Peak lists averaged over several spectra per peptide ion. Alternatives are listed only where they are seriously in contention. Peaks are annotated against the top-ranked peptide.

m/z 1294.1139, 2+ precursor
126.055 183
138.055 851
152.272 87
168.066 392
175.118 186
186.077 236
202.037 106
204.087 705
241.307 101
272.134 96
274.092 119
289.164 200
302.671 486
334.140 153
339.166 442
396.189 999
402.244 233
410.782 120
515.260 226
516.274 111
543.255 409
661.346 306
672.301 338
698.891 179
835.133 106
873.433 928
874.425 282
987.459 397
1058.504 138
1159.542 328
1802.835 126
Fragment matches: y1 +R at 175.118; y2 +N at 289.164; y3 +I at 402.244; y5 +C[Carbamidomethyl]V at 661.346; y7 +PD at 873.433; y8 +N at 987.459; y9 +A at 1058.504; y10 +T at 1159.542; y17 at 1802.835; b3 +Q[Gln->pyro-Glu]VQ at 339.166; b4 +G at 396.189; b5 +F at 543.255; b6 +E at 672.301; y2-17 at 272.134; a5 at 515.260; int GFE at 334.140; y7 M+1 at 874.425
Ranking:
1. Q[Gln->pyro-Glu]VQGFEINGNTGSLTANPDC[Carbamidomethyl]VINR, probability 99%
PTMs: cyclisation to pyroglutamate on Q1 and carbamidomethylation on C20; Molecular formula: C108H171N33O39S; Calculated monoisotopic mass: 2586.2133 Da; Order taken from the database: Q1-Q3, N8-L14, P18-D19, C20-V21

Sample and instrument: The sample is from Escherichia coli. The data were collected using HCD fragmentation.